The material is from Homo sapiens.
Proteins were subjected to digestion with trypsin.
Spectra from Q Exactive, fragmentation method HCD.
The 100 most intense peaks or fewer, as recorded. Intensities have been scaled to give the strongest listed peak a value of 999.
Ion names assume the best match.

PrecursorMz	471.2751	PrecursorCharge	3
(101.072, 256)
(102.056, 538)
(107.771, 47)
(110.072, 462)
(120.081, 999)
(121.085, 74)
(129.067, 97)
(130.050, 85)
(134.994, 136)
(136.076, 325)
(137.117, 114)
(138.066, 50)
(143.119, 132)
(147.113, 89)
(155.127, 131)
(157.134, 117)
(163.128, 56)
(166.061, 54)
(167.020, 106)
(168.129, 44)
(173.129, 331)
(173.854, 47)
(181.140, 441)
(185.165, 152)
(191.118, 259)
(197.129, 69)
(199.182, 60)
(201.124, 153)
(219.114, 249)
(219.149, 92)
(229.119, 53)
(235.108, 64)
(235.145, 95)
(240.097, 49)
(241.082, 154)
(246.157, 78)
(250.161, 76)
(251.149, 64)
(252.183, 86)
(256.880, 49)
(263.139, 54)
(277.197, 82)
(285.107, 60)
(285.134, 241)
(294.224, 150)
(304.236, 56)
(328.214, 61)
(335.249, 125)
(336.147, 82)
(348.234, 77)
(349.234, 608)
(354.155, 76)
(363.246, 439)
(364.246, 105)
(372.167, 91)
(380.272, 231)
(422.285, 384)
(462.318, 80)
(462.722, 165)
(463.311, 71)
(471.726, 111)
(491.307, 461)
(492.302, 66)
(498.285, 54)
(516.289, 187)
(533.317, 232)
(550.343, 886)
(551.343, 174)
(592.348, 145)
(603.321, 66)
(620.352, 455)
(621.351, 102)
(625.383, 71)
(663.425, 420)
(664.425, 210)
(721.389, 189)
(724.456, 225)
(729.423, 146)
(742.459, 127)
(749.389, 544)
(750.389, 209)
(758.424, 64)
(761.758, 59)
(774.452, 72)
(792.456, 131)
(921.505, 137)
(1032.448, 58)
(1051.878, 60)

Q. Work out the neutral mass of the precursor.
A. The neutral mass is 1410.803 Da, from (m/z − 1.00728) × 3.

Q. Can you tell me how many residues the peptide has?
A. 11 amino acid residues.

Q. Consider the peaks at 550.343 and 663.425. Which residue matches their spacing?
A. The match is leucine or isoleucine (L/I): gap 113.082, residue mass 113.084.

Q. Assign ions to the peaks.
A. 181.140: y1 | 294.224: y2 | 422.285: y3 | 550.343: y4 | 663.425: y5 | 921.505: y7 | 250.161: b2 | 363.246: b3 | 491.307: b4 | 246.157: b4++ | 620.352: b5 | 749.389: b6 | 163.128: y1-H2O | 277.197: y2-NH3 | 533.317: y4-NH3 | 774.452: y6-H2O | 516.289: y8-H2O++ | 603.321: b5-NH3 | 335.249: a3 | 463.311: a4 | 592.348: a5 | 101.072: Q immonium | 102.056: E immonium | 364.246: b3 isotope | 551.343: y4 isotope | 621.351: b5 isotope | 664.425: y5 isotope | 750.389: b6 isotope

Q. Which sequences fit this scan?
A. R[+6.0201]SIQEELQQLR[+6.0201] (confidence 99%)

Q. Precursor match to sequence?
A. m/z (calc) = 471.2733; error = +3.7 ppm.

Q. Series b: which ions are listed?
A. b2, b3, b4, b5 and b6.